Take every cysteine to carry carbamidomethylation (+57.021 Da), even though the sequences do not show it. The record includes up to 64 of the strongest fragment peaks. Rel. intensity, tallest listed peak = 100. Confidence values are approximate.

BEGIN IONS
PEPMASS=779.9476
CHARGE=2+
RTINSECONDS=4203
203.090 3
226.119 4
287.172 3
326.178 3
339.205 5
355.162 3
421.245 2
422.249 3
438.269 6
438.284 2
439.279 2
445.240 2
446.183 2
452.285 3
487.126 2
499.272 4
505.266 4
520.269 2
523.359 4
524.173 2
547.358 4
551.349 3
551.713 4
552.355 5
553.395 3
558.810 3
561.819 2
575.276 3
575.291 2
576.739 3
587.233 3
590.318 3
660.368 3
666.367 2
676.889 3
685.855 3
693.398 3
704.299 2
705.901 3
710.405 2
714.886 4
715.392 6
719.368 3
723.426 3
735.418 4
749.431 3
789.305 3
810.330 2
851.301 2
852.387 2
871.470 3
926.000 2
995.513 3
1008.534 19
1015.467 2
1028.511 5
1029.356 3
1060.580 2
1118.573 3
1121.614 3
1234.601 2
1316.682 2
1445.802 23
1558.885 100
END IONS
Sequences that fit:
#1 LPQVLPNSYIISSK 0.90
Molecular formula: C72H119N17O21; Intensity explained: 57%; Protein: Enterochelin esterase (SAMN05444388_11735, A0A1M5VFJ6); Position in protein: 232-245; Species: Flavobacterium johnsoniae; Neutral mass: 1557.881 Da
Labelled peaks: y6 710.405; y9 1008.534; y10 1121.614; y13 1445.802; b3 339.205; b4 438.269; b5 551.349; y12-NH3²⁺ 666.367; y13-NH3²⁺ 714.886; b4-NH3 421.245; b9-NH3 995.513; a5 523.359; precursor 1558.885; int. PNSYI 575.276; y13-NH3²⁺ iso1 715.392

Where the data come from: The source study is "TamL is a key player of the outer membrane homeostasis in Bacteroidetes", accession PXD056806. The biological source of the sample is Flavobacterium johnsoniae. Conditions of this sample: medium: CYE medium. The peptides come from proteins digested with trypsin. Instrument of acquisition: timsTOF Pro.